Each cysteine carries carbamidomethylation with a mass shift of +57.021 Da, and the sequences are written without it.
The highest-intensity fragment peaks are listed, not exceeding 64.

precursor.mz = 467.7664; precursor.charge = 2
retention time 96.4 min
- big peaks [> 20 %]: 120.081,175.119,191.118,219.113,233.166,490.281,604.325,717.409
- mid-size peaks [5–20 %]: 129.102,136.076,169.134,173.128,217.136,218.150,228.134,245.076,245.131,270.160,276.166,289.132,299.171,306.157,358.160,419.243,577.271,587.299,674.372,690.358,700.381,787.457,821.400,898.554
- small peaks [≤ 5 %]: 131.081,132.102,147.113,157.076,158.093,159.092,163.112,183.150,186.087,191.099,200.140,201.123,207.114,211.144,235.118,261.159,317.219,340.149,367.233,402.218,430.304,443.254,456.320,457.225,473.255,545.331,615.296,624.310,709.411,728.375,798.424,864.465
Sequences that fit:
1. FLEDLVAK (confident, 99%)
Modified residues: none
Chemical formula: C44H71N9O13
Cleavages seen: 7 of 7
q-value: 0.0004
Protein match: Uncharacterized protein C14orf119 (C14orf119, Q9NWQ9)
Precursor neutral mass: 933.518 Da
Order not shown by the fragments: none
Explained peaks: [(120.08, "Imm-F"), (233.17, "a2+"), (358.16, "internal-LED"), (674.37, "y6+"), (218.15, "y2+"), (129.10, "y1-H2O+"), (787.46, "y7+"), (261.16, "b2+"), (147.11, "y1+"), (317.22, "y3+"), (430.30, "y4+"), (201.12, "y2-NH3+"), (545.33, "y5+"), (200.14, "y2-H2O+"), (340.15, "internal-LED-H2O")]

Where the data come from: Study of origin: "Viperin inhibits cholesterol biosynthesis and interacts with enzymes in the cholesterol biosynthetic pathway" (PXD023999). The sample material stems from Homo sapiens. Recorded for this sample: strain: HEK293T; material: cells; genotype: 3x-FLAG-viperin overexpression; treatment: anti-FLAG pull-down; extract: anti-FLAG immunoprecipitation. Digestion of the proteins employed trypsin. Acquisition details: instrument Orbitrap Fusion, fragmentation HCD.